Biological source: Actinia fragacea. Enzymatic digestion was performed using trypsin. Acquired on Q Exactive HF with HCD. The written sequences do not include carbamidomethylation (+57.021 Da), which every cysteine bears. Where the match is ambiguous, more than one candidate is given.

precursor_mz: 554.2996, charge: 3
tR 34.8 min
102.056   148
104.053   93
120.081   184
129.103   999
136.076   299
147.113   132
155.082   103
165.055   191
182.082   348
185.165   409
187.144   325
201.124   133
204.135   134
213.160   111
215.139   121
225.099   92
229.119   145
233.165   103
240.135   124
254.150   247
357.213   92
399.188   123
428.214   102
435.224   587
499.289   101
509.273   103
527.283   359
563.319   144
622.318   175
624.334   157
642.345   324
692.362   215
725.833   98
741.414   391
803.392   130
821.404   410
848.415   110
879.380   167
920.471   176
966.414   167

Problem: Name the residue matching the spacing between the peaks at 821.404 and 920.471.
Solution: The distance between the peaks is 99.067, which fits the residue mass of valine (V), 99.068.

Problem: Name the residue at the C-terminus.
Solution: Tyrosine, symbol Y.

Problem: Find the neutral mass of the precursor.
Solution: By the relation M = (m/z − 1.00728) × 3, M is 1659.877 Da.

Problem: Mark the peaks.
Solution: {"y1 +Y": 182.082, "y4 +PGV": 435.224, "y5 +K": 563.319, "y6 +E": 692.362, "y7 +E": 821.404, "y8 +V": 920.471, "b2 +TI": 215.139, "b6": 642.345, "b7 +V": 741.414, "y7-H2O": 803.392, "b6-H2O": 624.334, "a2": 187.144, "PG internal": 155.082, "VE-CO internal": 201.124, "VE internal": 229.119, "PGV internal": 254.150, "PDSV internal": 399.188, "KPDS internal": 428.214, "imm. E": 102.056, "imm. Y": 136.076}

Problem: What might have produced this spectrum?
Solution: TIKPDSVVEEKPGVY, 0.99

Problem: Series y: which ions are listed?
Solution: y1, y4, y5, y6, y7 and y8.